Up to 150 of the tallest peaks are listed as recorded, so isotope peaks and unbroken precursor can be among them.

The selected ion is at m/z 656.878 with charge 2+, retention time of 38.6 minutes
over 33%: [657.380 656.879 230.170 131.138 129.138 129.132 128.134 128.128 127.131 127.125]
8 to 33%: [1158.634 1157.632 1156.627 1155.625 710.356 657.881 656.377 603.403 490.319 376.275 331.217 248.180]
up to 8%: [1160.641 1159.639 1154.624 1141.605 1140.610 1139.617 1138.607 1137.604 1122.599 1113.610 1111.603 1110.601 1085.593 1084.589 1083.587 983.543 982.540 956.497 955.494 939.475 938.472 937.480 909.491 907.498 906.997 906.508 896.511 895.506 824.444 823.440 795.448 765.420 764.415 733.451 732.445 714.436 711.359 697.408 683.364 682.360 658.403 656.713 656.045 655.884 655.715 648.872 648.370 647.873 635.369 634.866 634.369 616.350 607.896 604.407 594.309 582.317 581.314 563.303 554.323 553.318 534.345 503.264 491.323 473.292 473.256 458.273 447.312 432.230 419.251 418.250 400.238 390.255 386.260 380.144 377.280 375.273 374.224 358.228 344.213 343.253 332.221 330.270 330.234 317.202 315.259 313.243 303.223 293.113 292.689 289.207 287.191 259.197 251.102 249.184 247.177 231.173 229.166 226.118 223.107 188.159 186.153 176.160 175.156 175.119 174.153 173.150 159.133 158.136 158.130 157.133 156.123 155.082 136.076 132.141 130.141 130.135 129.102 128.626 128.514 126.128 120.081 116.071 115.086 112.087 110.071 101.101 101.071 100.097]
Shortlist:
  (+229.16)-TSYELNK(+229.16): 99%
Molecular formula: C53[13C]8H99N11[15N]2O18; Calculated mass: 1311.7440 Da; Bond coverage: 6 of 6
Labelled peaks: tag reporter at 126.128, tag reporter at 127.125, tag reporter at 127.131, tag reporter at 128.128, tag reporter at 128.134, tag reporter at 129.132, tag reporter at 129.138, tag reporter at 130.135, tag reporter at 130.141, tag reporter at 131.138, tag reporter 13C at 132.141, immonium Y at 136.076, tag ion at 230.170, tag ion 13C at 231.173, a_1 at 303.223, b_1 at 331.217, b_1 13C at 332.221, y_1 at 376.275, y_1 13C at 377.280, int(SYE) at 380.144, a_2 at 390.255, b_2-H2O at 400.238, b_2 at 418.250, b_2 13C at 419.251, y_2-NH3 at 473.292, y_2 at 490.319, y_2 13C at 491.323, a_3 at 553.318, a_3 13C at 554.323, b_3-H2O at 563.303, b_3 at 581.314, b_3 13C at 582.317, y_3 at 603.403, y_3 13C at 604.407, prec-H2O++ at 647.873, prec-H2O++ 13C at 648.370, prec-H2O++ 13C2 at 648.872, prec++ at 656.879, prec++ 13C at 657.380, prec++ 13C2 at 657.881, a_4 at 682.360, a_4 13C at 683.364, b_4 at 710.356, b_4 13C at 711.359, y_4-H2O at 714.436, y_4 at 732.445, y_4 13C at 733.451, a_5 at 795.448, b_5 at 823.440, b_5 13C at 824.444, y_5 at 895.506, y_5 13C at 896.511, a_6 at 909.491, b_6 at 937.480, y_6 at 982.540, y_6 13C at 983.543

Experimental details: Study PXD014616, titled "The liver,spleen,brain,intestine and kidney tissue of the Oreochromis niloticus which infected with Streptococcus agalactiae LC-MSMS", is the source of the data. The biological material was derived from Oreochromis niloticus niloticus. The sample: fraction: 10. Proteolytic enzyme: trypsin. Measured on Q Exactive (HCD).